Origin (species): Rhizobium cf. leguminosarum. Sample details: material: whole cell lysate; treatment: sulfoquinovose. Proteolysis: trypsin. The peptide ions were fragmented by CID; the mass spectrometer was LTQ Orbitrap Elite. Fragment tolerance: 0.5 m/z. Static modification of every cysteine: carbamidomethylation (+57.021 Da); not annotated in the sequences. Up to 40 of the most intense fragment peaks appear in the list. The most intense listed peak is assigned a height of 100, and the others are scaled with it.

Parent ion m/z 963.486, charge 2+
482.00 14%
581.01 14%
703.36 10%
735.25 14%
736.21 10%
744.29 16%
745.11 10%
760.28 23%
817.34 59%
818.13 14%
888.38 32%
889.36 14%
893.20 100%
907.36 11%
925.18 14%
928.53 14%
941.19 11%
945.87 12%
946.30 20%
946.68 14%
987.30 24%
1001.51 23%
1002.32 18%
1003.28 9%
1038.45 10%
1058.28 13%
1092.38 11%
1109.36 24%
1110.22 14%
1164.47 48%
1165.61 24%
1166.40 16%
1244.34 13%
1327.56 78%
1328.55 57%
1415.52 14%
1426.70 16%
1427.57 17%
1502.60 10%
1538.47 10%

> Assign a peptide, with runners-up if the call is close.
EGQNAVYYLAGGSLDQLK
Confidence: very high
Other candidates: nothing close

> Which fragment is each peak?
482.00: b5-H2O
703.36: y6
744.29: b7-H2O
760.28: y7
817.34: y8
888.38: y9
889.36: y9 isotope
907.36: b8-H2O
925.18: b8
1001.51: y10
1002.32: y10 isotope
1038.45: b9
1092.38: b10-NH3
1109.36: b10
1110.22: b10 isotope
1164.47: y11
1165.61: y11 isotope
1327.56: y12
1328.55: y12 isotope
1426.70: y13
1427.57: y13 isotope
1538.47: b15

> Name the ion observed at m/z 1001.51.
m/z: 1001.51 | Ion: y10 | Description: the last 10 residues (LAGGSLDQLK), charge 1+